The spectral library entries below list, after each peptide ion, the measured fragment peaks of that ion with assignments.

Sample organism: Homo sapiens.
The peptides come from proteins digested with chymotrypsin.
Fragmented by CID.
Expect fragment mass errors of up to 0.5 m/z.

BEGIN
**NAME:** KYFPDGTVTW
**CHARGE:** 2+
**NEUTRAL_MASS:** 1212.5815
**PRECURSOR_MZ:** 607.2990
#Peak m/z	rel_int	Ion
598.21	10000	parent-H2O++
775.39	7217	y7
589.33	5615
908.48	5303	b8
439.26	4917	b3
1009.49	4551	b9
598.91	4451
969.55	4402
494.08	3008
542.02	2778
533.80	2639
306.21	2629	y2
521.86	2397
569.03	2302
545.62	2052
776.37	1816	y7 isotope
796.69	1694
766.14	1659
753.67	1650
563.42	1578	y5
442.20	1575
809.27	1565
909.39	1547	b8 isotope
594.80	1501
708.01	1431
585.52	1411
571.46	1367
1010.50	1366	b9 isotope
584.51	1306
592.62	1288
205.13	1266	y1
810.27	1261
754.35	1200
373.21	1182
485.33	1179
815.59	1165
532.58	1132
525.35	1102
399.91	1094
550.64	1094
421.18	1088	b3-H2O
505.15	1080
524.58	1067
590.32	1044
713.82	1039
970.59	1036
593.51	1019
245.14	1013
188.08	1005
779.00	983
546.88	949
733.14	905
476.19	900
595.68	873
698.21	868
440.24	839	b3 isotope
541.22	835
787.61	825
567.49	816
557.51	798
716.27	786
551.51	772
744.44	770
747.40	757
581.63	750
748.64	748
588.00	741
596.63	735
827.14	732
405.24	731	y3
374.21	729
229.22	724
586.26	724
817.65	720
818.47	720
574.43	719
845.17	717
798.53	704
922.42	693	y8
506.11	690
717.31	689
721.33	681
601.28	674
519.42	673	b4-NH3
764.92	670
537.96	664
507.38	663
580.53	659
703.23	656
566.39	648
534.87	643
700.42	637
572.33	634
739.50	632
516.46	626
709.28	608
458.26	606
470.01	606
788.53	606
699.63	605
END
Probability correct: 0.99

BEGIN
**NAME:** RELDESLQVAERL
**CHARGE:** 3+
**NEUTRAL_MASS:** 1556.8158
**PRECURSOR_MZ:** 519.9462
#Peak m/z	rel_int	Ion
535.90	10000	b9++
714.06	9536	b12++
476.38	8569	b12+++
488.27	8472	y4
486.43	6045	b8++
587.37	4114	y5
413.31	3826	b7-H2O++
422.35	3215	b7++
715.40	3000	y6
571.33	2778	b10++ or y10-H2O++
417.23	2192	y3
971.41	1711	b8
358.31	1691	y6++
489.26	1649	y4 isotope
843.40	1602	b7
527.00	1583	b9-H2O++
504.14	1484
502.24	1470
636.04	1404	b11++
730.30	1388	b6
349.34	1335	y6-H2O++
510.64	1333
511.30	1140
477.34	1118
508.21	1110
294.28	1035	y5++
408.42	886
588.29	805	y5 isotope
496.70	804
282.10	774
712.38	765
572.03	688
288.22	688	y2
454.09	679
658.28	672
470.40	662
716.41	641	y6 isotope
281.10	621
355.26	573
972.41	555	b8 isotope
399.37	481
584.35	477
514.14	471
562.50	470
414.67	463
621.59	443
454.80	436
590.69	435
637.68	427
456.33	421
704.52	411
710.30	411
844.43	405	b7 isotope
463.49	390
503.22	379
907.35	378
648.96	374
711.27	373
696.49	373
617.76	369
698.32	368
430.78	366
404.33	358
509.07	353
643.34	349	b5
649.69	345
327.17	332
357.26	327
329.17	319
647.27	315
328.25	295
474.29	293
513.47	290
242.18	275
713.24	271
589.46	263
731.33	254	b6 isotope
585.31	248
654.54	242
620.22	238
446.54	238
475.36	238
505.99	236
664.50	233
622.54	228
472.04	227
428.16	226
244.88	224
458.44	221
777.35	219
697.32	219
418.12	215	y3 isotope
629.08	214
356.58	210
440.19	207
497.46	206
656.15	206
461.49	204
499.45	202
505.09	201
END
Probability correct: 0.99